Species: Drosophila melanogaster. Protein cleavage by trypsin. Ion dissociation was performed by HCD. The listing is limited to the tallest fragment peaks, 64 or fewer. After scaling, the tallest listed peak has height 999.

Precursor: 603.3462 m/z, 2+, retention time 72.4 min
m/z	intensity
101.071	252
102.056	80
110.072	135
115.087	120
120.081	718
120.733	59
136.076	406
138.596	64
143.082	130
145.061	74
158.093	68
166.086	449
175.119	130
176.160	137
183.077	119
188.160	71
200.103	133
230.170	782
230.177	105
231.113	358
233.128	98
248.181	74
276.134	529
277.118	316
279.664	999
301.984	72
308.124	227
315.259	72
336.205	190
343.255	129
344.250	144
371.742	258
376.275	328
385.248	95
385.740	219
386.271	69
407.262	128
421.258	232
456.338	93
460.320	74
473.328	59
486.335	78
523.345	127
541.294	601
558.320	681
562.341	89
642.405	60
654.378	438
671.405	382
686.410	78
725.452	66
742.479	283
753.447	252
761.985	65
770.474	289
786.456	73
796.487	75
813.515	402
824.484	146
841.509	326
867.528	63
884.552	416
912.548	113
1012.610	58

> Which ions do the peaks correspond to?
mz,ion
166.086,y1 +F
386.271,b1 +[TMT6plex]-R
558.320,b3 +GD
671.405,b4 +L
336.205,b4^2
770.474,b5 +V
385.740,b5^2
841.509,b6 +A
421.258,b6^2
912.548,b7 +A
276.134,y2-18
277.118,y2-17
541.294,b3-17
654.378,b4-17
753.447,b5-17
824.484,b6-17
742.479,a5
813.515,a6
884.552,a7
101.071,Imm-Q
120.081,Imm-F
230.170,whole tag

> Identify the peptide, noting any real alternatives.
[TMT6plex]-RGDLVAAQF, probability 99%